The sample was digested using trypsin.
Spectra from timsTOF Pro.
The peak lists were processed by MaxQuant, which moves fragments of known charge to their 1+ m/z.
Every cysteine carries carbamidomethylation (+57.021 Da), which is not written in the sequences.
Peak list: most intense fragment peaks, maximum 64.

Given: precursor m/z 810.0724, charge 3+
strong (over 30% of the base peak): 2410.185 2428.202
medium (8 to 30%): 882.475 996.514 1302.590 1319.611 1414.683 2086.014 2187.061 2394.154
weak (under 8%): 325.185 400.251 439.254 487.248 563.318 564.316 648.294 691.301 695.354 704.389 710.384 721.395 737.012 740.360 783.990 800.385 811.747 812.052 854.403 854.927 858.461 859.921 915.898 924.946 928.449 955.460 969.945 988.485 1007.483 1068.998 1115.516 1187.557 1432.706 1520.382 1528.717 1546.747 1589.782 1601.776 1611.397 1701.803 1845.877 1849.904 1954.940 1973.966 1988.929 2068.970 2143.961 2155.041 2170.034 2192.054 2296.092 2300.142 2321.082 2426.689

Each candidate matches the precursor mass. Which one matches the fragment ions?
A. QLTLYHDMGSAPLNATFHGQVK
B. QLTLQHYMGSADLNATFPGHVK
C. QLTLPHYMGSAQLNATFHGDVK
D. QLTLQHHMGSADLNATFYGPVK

D. Tally of matched b and y ions: 3 for A, 6 for B, 4 for C and 15 for D.

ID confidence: confident, 99%
What each peak is: 400.25 y4, 563.32 y5, 710.38 y6, 882.48 y8, 996.51 y9, 854.40 y16++, 2187.06 y20, 2300.14 y21, 721.40 b6, 858.46 b7, 1319.61 b12, 1432.71 b13, 1546.75 b14, 859.92 b16++, 2086.01 b19, 1954.94 y18-H2O, 2170.03 y20-NH3, 325.19 b3-H2O, 439.25 b4-NH3, 1187.56 b11-NH3, 1302.59 b12-NH3, 1414.68 b13-H2O, 1528.72 b14-H2O, 800.39 b15-H2O++, 1701.80 b16-NH3, 924.95 b17-NH3++, 2068.97 b19-NH3, 2428.20 prec